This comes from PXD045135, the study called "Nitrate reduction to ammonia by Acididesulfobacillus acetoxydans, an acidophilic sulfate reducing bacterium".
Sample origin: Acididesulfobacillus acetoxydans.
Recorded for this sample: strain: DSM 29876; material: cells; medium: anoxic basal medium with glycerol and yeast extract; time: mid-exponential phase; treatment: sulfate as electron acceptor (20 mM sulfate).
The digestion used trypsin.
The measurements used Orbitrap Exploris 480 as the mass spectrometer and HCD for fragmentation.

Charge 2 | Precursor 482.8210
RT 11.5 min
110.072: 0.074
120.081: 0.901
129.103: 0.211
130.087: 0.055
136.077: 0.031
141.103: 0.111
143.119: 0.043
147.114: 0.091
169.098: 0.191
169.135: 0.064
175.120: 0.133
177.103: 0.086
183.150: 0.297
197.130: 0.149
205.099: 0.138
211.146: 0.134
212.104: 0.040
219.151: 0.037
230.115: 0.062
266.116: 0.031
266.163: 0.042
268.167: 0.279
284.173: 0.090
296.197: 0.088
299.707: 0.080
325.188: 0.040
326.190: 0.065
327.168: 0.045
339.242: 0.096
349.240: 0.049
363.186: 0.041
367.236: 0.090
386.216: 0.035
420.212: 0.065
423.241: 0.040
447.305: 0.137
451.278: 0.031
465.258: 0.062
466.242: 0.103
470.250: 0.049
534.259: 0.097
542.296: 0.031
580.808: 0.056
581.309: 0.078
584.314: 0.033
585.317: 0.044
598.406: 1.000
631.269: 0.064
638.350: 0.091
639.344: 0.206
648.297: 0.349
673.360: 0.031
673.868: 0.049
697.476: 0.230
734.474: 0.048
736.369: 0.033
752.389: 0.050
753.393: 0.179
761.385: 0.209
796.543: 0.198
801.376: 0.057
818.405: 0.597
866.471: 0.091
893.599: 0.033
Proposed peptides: {"APVVPVKVR": "99%"}
Modified residues: none
Elemental formula: C45H81N13O10
Monoisotopic mass: 963.6229 Da
Error: +4.7 ppm
From protein: 1-acyl-sn-glycerol-3-phosphate acyltransferase (DEACI_2599, A0A8S0VXL7)
Location: 136-144
Taxon: Acididesulfobacillus acetoxydans
Residues whose order the peaks leave open: P5-V8
Annotation:
110.072: 0.074 "?"
120.081: 0.901 "?"
129.103: 0.211 "?"
130.087: 0.055 "?"
136.077: 0.031 "?"
141.103: 0.111 "a2"
143.119: 0.043 "?"
147.114: 0.091 "?"
169.098: 0.191 "b2"
169.135: 0.064 "?"
175.120: 0.133 "y1"
177.103: 0.086 "?"
183.150: 0.297 "?"
197.130: 0.149 "?"
205.099: 0.138 "?"
211.146: 0.134 "?"
212.104: 0.040 "?"
219.151: 0.037 "?"
230.115: 0.062 "?"
266.116: 0.031 "?"
266.163: 0.042 "?"
268.167: 0.279 "b3"
284.173: 0.090 "?"
296.197: 0.088 "int. PVV"
299.707: 0.080 "y5^2+"
325.188: 0.040 "?"
326.190: 0.065 "?"
327.168: 0.045 "?"
339.242: 0.096 "a4"
349.240: 0.049 "y6^2+"
363.186: 0.041 "?"
367.236: 0.090 "b4"
386.216: 0.035 "?"
420.212: 0.065 "?"
423.241: 0.040 "?"
447.305: 0.137 "y8^2+"
451.278: 0.031 "?"
465.258: 0.062 "?"
466.242: 0.103 "?"
470.250: 0.049 "?"
534.259: 0.097 "?"
542.296: 0.031 "?"
580.808: 0.056 "?"
581.309: 0.078 "?"
584.314: 0.033 "?"
585.317: 0.044 "?"
598.406: 1.000 "y5"
631.269: 0.064 "?"
638.350: 0.091 "?"
639.344: 0.206 "?"
648.297: 0.349 "?"
673.360: 0.031 "?"
673.868: 0.049 "?"
697.476: 0.230 "y6"
734.474: 0.048 "?"
736.369: 0.033 "?"
752.389: 0.050 "?"
753.393: 0.179 "?"
761.385: 0.209 "?"
796.543: 0.198 "y7"
801.376: 0.057 "?"
818.405: 0.597 "?"
866.471: 0.091 "?"
893.599: 0.033 "y8"
Probable second peptide in the scan: FGLNNGSEK (2+), giving 147.11 (y1), 205.10 (b2), 420.21 (y4), 534.26 (y5), 648.30 (y6), 761.39 (y7), 818.41 (y8)